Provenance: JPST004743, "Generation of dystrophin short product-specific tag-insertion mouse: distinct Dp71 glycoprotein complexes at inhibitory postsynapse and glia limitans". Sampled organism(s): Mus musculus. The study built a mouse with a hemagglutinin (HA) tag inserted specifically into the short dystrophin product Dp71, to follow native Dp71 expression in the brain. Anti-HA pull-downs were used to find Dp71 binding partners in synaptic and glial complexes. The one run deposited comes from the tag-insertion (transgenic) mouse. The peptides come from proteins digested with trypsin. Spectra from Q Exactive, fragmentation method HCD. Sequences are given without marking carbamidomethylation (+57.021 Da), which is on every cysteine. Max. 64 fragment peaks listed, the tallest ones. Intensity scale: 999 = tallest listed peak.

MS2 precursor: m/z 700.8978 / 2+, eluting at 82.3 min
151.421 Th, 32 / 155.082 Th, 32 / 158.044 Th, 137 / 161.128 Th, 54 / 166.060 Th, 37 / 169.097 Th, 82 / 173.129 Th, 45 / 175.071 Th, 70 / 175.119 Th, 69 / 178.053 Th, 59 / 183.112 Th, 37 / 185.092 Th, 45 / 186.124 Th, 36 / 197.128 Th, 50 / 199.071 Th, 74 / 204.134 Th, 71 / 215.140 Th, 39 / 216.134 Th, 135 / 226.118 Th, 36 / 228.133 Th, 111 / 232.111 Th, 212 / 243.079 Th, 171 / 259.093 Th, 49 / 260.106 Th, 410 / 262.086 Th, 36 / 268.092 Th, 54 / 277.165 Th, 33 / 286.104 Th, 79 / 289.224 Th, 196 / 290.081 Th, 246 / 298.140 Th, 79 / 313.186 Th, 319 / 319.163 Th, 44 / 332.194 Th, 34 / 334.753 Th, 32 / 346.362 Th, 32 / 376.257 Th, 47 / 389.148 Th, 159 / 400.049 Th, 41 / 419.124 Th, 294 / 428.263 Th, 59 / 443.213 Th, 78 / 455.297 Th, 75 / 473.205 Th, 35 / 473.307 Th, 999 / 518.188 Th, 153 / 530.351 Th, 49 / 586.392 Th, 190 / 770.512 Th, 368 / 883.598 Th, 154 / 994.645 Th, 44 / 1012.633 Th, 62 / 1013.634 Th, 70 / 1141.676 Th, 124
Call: VCEEIAIIPSKK[+14.0157]
Certainty: favoured
Close rivals: VCEEIAIIPSK[+14.0157]K, outside chance
The site of the modification is ambiguous.
Matched peaks (top candidate): y1 (161.13), internal-PS (185.09), internal-SK (216.13), a2 (232.11), internal-EE (259.09), b2 (260.11), internal-CE-CO (262.09), y2 (289.22), internal-CE (290.08), internal-PSK (313.19), y3 (376.26), b3 (389.15), internal-CEE (419.12), internal-EEIA (443.21), y4-H2O (455.30), y4 (473.31), b4 (518.19), y5 (586.39), y7 (770.51), y8 (883.60), y9 (1012.63), y9 13C (1013.63), y10 (1141.68)